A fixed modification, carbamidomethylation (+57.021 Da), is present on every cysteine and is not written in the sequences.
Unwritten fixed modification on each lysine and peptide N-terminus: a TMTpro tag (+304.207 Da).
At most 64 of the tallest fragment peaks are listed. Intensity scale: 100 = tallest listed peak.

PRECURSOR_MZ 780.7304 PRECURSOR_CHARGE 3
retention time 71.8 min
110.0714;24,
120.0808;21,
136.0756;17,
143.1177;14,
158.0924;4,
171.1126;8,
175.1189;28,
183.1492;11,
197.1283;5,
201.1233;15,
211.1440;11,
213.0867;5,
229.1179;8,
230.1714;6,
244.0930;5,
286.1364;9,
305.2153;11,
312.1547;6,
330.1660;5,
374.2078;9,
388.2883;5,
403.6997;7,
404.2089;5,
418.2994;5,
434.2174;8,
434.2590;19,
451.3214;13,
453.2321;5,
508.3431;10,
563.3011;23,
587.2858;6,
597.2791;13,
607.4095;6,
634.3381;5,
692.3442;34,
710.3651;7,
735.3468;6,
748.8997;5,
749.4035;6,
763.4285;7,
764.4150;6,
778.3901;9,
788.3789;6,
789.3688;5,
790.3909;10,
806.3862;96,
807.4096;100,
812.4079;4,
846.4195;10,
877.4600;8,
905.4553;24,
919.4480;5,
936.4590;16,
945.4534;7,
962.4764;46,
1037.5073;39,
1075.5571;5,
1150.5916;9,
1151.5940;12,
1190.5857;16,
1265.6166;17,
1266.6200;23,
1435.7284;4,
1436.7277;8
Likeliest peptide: EEENVGIDITEPLYMQR
Reliability: almost certain
Molecular formula: C95[13C]7H163N23[15N]2O35S | Calculated monoisotopic mass: 2339.1640 Da | Precursor error: +2.3 ppm | Share of listed intensity explained: 79% | Bond coverage: 15 of 16 | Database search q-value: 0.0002 | Protein: DNA replication licensing factor MCM4 (MCM4, P33991) | Observed mass: 2339.169 Da
Fragment ions: 807.41 is y6, 806.39 is b4, 962.48 is b6, 1037.51 is y8, 692.34 is b3, 175.12 is y1, 905.46 is b5, 1266.62 is y10 isotope, 563.30 is b2, 434.26 is b1, 136.08 is Y immonium, 1265.62 is y10, 936.46 is y7, 1190.59 is b8, 201.12 is int(ID-CO), 143.12 is int(GI-CO), 597.28 is y4, 1151.59 is y9 isotope, 183.15 is int(PL-CO), 211.14 is int(PL), 305.22 is whole tag, 790.39 is y6-NH3, 374.21 is int(PLY), 778.39 is a4, 1150.59 is y9, 434.22 is y3, 877.46 is a5, 229.12 is int(ID), 171.11 is int(GI), 945.45 is b6-NH3, 710.37 is y5, 312.15 is int(DIT-H2O), 788.38 is b4-H2O, 244.09 is int(EN), 404.21 is y6 2+, 330.17 is int(DIT), 1075.56 is b7, 158.09 is y1-NH3, 1435.73 is y12

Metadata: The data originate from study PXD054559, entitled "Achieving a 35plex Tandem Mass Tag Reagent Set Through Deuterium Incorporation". Derived from Homo sapiens. The sample: material: cells. The protease used was trypsin. The technique used to fragment the peptides was HCD.